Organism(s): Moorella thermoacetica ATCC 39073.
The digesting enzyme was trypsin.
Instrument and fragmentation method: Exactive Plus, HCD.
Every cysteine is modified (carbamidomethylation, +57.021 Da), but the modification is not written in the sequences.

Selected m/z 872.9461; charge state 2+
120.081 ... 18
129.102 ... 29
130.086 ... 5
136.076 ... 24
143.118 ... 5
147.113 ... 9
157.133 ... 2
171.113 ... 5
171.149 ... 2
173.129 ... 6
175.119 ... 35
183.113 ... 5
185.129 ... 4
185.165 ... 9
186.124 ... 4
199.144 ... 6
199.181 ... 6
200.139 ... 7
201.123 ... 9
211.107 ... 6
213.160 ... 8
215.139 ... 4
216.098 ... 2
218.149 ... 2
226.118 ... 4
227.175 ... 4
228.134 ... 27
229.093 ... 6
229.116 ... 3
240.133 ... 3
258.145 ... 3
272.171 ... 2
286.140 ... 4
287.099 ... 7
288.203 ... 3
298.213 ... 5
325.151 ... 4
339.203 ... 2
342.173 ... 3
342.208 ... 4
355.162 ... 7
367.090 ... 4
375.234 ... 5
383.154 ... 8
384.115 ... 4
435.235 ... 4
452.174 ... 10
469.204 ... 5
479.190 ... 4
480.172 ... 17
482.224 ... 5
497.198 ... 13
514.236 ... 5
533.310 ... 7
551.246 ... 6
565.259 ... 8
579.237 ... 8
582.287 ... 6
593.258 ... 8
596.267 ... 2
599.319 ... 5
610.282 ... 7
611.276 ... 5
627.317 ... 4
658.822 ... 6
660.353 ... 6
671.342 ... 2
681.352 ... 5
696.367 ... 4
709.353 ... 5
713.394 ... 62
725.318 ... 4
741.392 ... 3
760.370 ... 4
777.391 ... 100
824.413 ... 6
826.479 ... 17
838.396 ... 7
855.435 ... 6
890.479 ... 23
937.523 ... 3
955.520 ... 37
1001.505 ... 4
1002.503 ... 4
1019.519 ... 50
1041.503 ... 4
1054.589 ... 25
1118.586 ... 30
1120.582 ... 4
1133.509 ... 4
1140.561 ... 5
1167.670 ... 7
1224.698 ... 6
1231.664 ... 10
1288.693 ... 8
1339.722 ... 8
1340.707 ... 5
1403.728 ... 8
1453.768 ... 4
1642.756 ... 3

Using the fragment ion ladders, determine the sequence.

Precursor at m/z 872.9461 and 2+, hence neutral mass 1743.878 Da.

Reading from the C-terminal end, the y series starts at water plus a proton (19.018):
y1 175.119: +156.101 = R
y2 288.203: +113.084 = L/I
y3 375.234: +87.031 = S
y5 533.310: +158.076 = a gap, perhaps A + S, or G + T
y7 777.391: +244.081 = a gap, perhaps D + E, or M(+15.99) + P
y8 890.479: +113.088 = L/I
y9 1019.519: +129.040 = E
y10 1118.586: +99.067 = V
y11 1231.664: +113.078 = L/I
y12 1288.693: +57.029 = G
y13 1403.728: +115.035 = tentatively D
Last y -> MH+ (whole peptide): 341.16 = a gap (residues unknown)

The b series is read from the N-terminus and starts from a proton (1.007):
b2 228.134: +227.127 = a gap, perhaps A + R, or L/I + N, or Q + V
b3 342.173: +114.039 = N
b5 514.236: +172.063 = a gap, perhaps D + G
b6 627.317: +113.081 = L/I
b8 855.435: +228.118 = a gap, perhaps D + L/I, or E + V

So far the sequence reads [227.127 Da]N[115.035 Da]GLVEL[244.081 Da][158.076 Da]SLR, with masses in place of the unread parts. I and L are not distinguished.

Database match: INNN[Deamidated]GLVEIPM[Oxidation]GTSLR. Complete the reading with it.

IN weighs 227.127, for the gap of 227.127.
N[Deamidated] weighs 115.027, for the gap of 115.035.
PM[Oxidation] weighs 244.088, for the gap of 244.081.
GT weighs 158.069, for the gap of 158.076.
Calculated mass 1743.883 Da; observed 1743.878 Da.

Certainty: 90%
Alternative assignments: INNN[Deamidated]GLVEIP[Oxidation]MGTSLR (prob. 5%)
Peak assignments (first sequence): 175.119 y1 +R, 288.203 y2 +L, 375.234 y3 +S, 533.310 y5 +GT, 777.391 y7 +PM[Oxidation], 890.479 y8 +I, 1019.519 y9 +E, 1118.586 y10 +V, 1231.664 y11 +L, 1288.693 y12 +G, 1403.728 y13 +N[Deamidated], 228.134 b2 +IN, 342.173 b3 +N, 514.236 b5 +N[Deamidated]G, 627.317 b6 +L, 855.435 b8 +VE, 713.394 y7-CH4SO, 760.370 y7-NH3, 826.479 y8-CH4SO, 955.520 y9-CH4SO, 1001.505 y9-H2O, 1002.503 y9-NH3, 1054.589 y10-CH4SO, 1167.670 y11-CH4SO, 1224.698 y12-CH4SO, 1339.722 y13-CH4SO, 1453.768 y14-CH4SO, 211.107 b2-NH3, 325.151 b3-NH3, 497.198 b5-NH3, 610.282 b6-NH3, 709.353 b7-NH3, 838.396 b8-NH3, 200.139 a2, 599.319 a6, 143.118 internal-GL-CO, 171.113 internal-GL, 173.129 internal-SL-CO, 183.113 internal-SL-H2O, 185.165 internal-LV-CO, 201.123 internal-SL, 213.160 internal-LV, 229.093 internal-NN, 229.116 internal-VE, 286.140 internal-N[Deamidated]GL, 287.099 internal-NN[Deamidated]G